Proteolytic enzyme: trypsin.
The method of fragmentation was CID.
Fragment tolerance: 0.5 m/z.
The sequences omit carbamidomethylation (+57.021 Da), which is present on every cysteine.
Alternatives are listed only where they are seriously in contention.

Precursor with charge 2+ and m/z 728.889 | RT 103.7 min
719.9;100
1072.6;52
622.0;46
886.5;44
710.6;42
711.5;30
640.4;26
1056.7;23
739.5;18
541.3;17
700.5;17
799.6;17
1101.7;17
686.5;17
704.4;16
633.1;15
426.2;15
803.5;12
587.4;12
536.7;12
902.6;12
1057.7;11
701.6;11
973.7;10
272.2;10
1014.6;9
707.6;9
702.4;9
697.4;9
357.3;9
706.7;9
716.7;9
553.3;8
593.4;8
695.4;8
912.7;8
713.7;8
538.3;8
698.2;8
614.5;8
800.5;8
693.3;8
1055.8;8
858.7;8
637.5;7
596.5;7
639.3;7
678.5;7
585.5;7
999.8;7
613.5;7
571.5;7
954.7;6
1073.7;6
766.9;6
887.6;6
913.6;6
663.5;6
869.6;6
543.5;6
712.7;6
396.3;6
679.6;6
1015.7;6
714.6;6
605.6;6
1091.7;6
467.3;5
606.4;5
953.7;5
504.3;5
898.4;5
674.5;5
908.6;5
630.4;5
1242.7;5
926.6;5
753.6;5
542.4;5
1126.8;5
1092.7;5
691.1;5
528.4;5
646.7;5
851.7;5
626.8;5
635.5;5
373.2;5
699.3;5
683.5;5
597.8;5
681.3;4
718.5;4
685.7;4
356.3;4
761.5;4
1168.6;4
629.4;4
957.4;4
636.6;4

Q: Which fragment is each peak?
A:
ion	m/z
y3 +HNR	426.2
y4 +D	541.3
y5 +V	640.4
y6 +V	739.5
y7 +F	886.5
y8 +W	1072.6
y8^2	536.7
y9^2 +I	593.4
y10 +G	1242.7
y10^2	622.0
y11^2 +L	678.5
b3 +TLG	272.2
b5 +IW	571.5
b6 +F	718.5
b5-18	553.3
b6-18	700.5
b7-18	799.6
a4	357.3
a5	543.5
p-18^2	719.9
y4 iso1	542.4
b7-18 iso1	800.5
y7 iso1	887.6
y8 iso1	1073.7

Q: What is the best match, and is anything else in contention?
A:
1) TLGIWFVVDHNR (prob. 99%)